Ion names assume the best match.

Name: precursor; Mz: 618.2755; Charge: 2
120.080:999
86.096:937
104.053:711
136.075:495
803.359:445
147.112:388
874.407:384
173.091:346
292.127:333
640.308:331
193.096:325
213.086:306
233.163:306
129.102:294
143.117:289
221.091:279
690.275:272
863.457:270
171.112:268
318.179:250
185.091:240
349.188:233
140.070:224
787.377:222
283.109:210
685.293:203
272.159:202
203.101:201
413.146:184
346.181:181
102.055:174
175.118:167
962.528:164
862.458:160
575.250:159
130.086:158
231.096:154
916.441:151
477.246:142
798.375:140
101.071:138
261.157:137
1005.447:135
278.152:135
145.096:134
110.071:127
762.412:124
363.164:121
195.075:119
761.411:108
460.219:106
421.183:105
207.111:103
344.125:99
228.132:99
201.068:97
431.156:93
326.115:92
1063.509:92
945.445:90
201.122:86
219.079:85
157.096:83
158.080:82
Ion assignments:
147.11	y1 +K
278.15	y2 +M
349.19	y3 +A
477.25	y4 +Q
640.31	y5 +Y
787.38	y6 +F
874.41	y7 +S
1005.45	y8 +M
231.10	b2 +ET
129.10	y1-H2O
130.09	y1-NH3
460.22	y4-NH3
213.09	b2-H2O
344.13	b3-H2O
431.16	b4-H2O
102.06	a1
203.10	a2
363.16	internal-YQA
101.07	imm Q
104.05	imm M
120.08	imm F
136.08	imm Y
Rank 1: ETMSFYQAMK 99%
PTMs: none | Molecular formula: C54H82N12O17S2 | Calculated monoisotopic mass: 1234.5362 Da | Precursor mass error: +0.2 ppm | Intensity explained: 42% | Bond coverage: 8 of 9 | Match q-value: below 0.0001 | Species: Sparus aurata
Another precursor seems to contribute: GYAFITYC[Carbamidomethyl]NK, 2+, precursor 618.79. Ions: b2 221.09, b3 292.13, y3 421.18, y5 685.29, y6 798.38, y7 945.45

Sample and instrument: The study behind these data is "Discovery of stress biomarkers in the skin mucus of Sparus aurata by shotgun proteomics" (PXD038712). Organism of origin: Sparus aurata. Conditions of this sample: material: skin mucus; treatment: hypoxia. The peptides come from proteins digested with trypsin. Acquired on Q Exactive.